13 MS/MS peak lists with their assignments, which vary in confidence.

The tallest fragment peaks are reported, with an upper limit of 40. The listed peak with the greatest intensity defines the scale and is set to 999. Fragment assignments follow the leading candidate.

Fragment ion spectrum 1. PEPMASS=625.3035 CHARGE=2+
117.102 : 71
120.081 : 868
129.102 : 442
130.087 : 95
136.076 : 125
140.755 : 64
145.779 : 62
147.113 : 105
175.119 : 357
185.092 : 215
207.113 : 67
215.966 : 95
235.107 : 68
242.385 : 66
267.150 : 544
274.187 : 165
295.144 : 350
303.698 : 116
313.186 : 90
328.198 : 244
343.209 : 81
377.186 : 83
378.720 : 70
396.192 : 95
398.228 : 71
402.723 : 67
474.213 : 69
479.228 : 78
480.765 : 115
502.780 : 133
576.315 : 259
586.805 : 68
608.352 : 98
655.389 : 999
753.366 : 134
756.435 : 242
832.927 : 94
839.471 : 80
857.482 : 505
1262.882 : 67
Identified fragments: 175.12 -> y1, 274.19 -> y2, 753.37 -> y6, 377.19 -> y6++, 295.14 -> b2, 396.19 -> b3, 343.21 -> y3-H3PO4, 655.39 -> y6-H3PO4, 328.20 -> y6-H3PO4++, 756.44 -> y7-H3PO4, 378.72 -> y7-H3PO4++, 857.48 -> y8-H3PO4, 502.78 -> y9-H3PO4++, 479.23 -> b4-H2O, 267.15 -> a2, 576.32 -> precursor-H3PO4++, 185.09 -> PS internal, 313.19 -> PSK internal, 120.08 -> Imm-F
Proposed peptides: {"FFTTPSKS[Phospho]VR": "80%", "FFTTPS[Phospho]KSVR": "15%"}
These differ only in where the modification sits.

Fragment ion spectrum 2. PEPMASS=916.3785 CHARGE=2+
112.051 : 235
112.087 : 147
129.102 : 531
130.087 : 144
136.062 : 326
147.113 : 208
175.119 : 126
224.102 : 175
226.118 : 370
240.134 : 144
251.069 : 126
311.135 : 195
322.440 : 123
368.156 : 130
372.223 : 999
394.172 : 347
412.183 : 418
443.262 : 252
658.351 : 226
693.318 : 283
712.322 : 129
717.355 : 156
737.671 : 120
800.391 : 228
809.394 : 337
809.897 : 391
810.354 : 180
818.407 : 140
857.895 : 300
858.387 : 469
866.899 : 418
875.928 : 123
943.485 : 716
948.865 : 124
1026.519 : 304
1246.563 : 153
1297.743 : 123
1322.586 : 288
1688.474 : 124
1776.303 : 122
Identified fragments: 147.11 -> y1, 372.22 -> y3, 443.26 -> y4, 658.35 -> y6, 943.49 -> y9, 1322.59 -> y12, 712.32 -> y13++, 129.10 -> y1-H2O, 130.09 -> y1-NH3, 1026.52 -> y10-H3PO4, 224.10 -> b3-H3PO4, 311.14 -> b4-H3PO4, 412.18 -> b5-H3PO4
Proposed peptides: {"S[Phospho]PGSTPTT[Phospho]PTSSQAPQK": "85%", "SPGS[Phospho]TPTT[Phospho]PTSSQAPQK": "10%"}
These differ only in where the modification sits.
PTMs: phosphorylation on S1 and phosphorylation on T8; Molecular formula: C69H116N20O34P2; Error: -0.7 ppm; Bond coverage: 7 of 16

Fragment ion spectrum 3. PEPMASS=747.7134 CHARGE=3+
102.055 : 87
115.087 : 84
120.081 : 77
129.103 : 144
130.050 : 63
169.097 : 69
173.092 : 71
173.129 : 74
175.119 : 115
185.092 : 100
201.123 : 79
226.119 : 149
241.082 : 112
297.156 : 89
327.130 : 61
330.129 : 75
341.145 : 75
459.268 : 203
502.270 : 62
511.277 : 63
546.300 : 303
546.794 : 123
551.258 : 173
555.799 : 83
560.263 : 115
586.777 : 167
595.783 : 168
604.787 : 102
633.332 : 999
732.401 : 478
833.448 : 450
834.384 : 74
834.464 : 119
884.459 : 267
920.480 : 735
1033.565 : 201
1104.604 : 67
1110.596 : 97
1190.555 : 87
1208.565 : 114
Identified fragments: none made
Proposed peptides: none found

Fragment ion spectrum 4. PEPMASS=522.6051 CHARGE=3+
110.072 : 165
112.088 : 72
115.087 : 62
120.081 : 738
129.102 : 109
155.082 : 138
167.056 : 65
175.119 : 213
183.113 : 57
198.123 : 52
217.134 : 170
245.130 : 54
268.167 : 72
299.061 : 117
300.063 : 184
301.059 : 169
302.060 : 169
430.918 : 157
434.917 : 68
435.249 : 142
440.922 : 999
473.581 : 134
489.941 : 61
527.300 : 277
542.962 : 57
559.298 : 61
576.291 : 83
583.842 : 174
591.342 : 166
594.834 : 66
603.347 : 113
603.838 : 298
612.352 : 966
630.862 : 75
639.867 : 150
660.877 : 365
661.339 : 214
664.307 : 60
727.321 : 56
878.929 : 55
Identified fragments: 175.12 -> y1, 576.29 -> y9++, 661.34 -> y11++, 473.58 -> y12+++, 245.13 -> b2, 435.25 -> y7-H3PO4++, 527.30 -> y9-H3PO4++, 583.84 -> y10-H3PO4++, 612.35 -> y11-H3PO4++, 660.88 -> y12-H3PO4++, 217.13 -> a2, 489.94 -> precursor-H3PO4+++, 155.08 -> PG internal, 268.17 -> PGL internal, 112.09 -> Imm-R-NH3, 120.08 -> Imm-F
Proposed peptides: {"FPGLALRPSS[Phospho]RER": "50%", "FPGLALRPS[Phospho]SRER": "50%"}
These differ only in where the modification sits.

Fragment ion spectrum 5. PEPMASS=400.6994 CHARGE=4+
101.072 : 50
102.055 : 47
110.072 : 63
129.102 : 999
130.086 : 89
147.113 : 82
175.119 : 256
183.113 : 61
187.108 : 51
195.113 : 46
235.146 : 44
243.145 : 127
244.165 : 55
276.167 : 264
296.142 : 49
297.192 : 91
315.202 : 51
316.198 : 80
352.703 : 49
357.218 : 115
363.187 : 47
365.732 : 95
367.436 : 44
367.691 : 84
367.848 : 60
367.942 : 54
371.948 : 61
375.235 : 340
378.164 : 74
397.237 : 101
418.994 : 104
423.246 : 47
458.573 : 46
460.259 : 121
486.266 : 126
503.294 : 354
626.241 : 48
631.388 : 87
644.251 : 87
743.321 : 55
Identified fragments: 175.12 -> y1, 276.17 -> y2, 375.24 -> y3, 503.29 -> y4, 631.39 -> y5, 316.20 -> y5++, 365.73 -> y6++, 423.25 -> y7++, 357.22 -> y3-H2O, 486.27 -> y4-NH3, 243.15 -> y4-H2O++, 101.07 -> Imm-Q, 102.06 -> Imm-E
Proposed peptides: {"KSES[Phospho]DKDVKQVTR": "50%", "KS[Phospho]ESDKDVKQVTR": "45%"}
These differ only in where the modification sits.

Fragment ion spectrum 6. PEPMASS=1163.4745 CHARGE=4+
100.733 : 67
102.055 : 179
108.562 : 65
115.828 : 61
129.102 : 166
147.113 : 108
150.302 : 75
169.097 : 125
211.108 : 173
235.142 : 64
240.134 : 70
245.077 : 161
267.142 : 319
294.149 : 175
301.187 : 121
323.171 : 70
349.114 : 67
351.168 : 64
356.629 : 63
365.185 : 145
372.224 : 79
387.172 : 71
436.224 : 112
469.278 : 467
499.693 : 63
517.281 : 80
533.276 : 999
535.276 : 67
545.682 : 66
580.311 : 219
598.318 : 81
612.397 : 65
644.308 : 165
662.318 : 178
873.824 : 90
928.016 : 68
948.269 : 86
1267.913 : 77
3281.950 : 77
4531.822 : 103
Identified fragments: none made
Proposed peptides: unknown

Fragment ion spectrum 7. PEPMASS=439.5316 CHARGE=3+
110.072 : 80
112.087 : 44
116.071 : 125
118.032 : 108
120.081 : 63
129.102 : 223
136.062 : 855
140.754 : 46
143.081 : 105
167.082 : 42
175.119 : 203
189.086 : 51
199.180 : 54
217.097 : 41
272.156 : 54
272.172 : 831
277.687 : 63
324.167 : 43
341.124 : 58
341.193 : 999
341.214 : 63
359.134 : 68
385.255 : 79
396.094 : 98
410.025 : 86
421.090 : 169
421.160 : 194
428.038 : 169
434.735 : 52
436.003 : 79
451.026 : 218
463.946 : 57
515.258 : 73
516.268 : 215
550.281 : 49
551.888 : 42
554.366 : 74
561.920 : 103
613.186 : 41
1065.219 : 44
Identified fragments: none made
Proposed peptides: not identified

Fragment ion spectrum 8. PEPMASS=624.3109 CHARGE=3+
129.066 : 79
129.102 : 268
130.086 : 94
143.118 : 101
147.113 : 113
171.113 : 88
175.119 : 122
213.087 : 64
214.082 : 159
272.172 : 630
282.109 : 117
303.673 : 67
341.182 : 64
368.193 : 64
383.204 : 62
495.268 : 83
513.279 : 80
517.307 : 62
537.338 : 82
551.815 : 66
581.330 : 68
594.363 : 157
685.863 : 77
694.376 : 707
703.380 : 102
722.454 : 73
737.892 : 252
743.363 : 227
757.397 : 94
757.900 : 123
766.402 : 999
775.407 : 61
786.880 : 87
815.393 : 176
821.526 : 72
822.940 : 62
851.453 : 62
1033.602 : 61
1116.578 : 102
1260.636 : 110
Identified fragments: 175.12 -> y1, 272.17 -> y2, 513.28 -> y5, 743.36 -> y13++, 786.88 -> y14++, 815.39 -> y15++, 129.07 -> b2, 495.27 -> y5-H2O, 581.33 -> y11-H3PO4++, 694.38 -> y13-H3PO4++, 737.89 -> y14-H3PO4++, 766.40 -> y15-H3PO4++, 822.94 -> y16-H3PO4++, 851.45 -> y17-H3PO4++, 368.19 -> b5-H2O, 143.12 -> GL-CO internal, 171.11 -> GL internal, 383.20 -> PER internal
Proposed peptides: {"AGLGSPERPPKTS[Phospho]PGSPR": "55%", "AGLGSPERPPKTSPGS[Phospho]PR": "25%", "AGLGSPERPPKT[Phospho]SPGSPR": "15%"}
These differ only in where the modification sits.

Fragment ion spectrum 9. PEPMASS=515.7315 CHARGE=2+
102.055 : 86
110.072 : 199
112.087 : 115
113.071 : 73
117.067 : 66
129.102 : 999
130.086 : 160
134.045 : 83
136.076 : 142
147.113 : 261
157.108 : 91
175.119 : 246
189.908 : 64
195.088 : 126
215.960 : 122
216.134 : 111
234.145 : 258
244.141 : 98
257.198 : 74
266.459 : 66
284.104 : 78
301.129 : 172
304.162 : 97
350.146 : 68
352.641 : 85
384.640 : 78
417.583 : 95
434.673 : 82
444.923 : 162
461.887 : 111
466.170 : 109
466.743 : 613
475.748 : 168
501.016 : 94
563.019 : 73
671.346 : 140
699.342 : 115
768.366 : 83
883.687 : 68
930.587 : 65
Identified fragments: none made
Proposed peptides: unassigned

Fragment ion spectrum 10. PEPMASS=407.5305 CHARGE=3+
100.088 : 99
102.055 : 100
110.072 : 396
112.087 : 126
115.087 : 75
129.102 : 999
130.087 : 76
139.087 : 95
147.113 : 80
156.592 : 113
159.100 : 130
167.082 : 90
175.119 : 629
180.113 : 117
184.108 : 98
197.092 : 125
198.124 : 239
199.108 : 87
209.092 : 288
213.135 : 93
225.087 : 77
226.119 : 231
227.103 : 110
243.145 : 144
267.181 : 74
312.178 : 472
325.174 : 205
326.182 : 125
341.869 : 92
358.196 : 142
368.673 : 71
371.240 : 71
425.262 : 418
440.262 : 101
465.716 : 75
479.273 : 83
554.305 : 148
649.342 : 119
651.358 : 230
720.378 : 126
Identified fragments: none made
Proposed peptides: unassigned

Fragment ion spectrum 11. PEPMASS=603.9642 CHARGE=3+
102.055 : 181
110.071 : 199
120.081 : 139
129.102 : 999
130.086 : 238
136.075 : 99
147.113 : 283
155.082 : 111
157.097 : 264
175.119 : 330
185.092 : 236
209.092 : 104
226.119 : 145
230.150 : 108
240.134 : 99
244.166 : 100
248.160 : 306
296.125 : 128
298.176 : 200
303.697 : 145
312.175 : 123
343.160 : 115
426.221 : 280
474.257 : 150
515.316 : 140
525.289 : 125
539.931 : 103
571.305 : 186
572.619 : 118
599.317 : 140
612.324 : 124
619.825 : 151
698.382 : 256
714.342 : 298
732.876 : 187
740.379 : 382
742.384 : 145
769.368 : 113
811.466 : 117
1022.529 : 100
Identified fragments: none made
Proposed peptides: no confident match

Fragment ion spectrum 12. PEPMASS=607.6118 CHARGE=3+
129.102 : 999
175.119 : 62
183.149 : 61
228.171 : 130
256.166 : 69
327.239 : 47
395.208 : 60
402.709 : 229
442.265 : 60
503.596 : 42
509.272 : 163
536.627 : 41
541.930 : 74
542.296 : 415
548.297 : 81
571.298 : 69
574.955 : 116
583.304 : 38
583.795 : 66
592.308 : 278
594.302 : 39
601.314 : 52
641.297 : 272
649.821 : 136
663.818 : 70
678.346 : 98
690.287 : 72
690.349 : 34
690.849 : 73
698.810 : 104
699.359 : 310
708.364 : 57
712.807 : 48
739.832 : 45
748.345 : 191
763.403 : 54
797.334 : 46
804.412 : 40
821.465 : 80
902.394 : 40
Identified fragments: none made
Proposed peptides: not identified

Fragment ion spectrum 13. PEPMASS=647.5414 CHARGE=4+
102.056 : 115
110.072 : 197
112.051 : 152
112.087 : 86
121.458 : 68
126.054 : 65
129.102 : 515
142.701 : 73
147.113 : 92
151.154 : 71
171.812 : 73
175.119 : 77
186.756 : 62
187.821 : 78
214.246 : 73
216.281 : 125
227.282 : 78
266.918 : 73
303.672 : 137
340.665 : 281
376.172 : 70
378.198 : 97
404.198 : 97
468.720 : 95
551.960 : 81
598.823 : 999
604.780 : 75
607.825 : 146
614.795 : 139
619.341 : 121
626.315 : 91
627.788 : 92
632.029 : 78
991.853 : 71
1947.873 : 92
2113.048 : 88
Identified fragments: none made
Proposed peptides: none found

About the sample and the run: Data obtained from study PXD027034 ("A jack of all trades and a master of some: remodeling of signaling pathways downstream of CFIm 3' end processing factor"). The sample material stems from Homo sapiens. Data acquired on Q Exactive HF.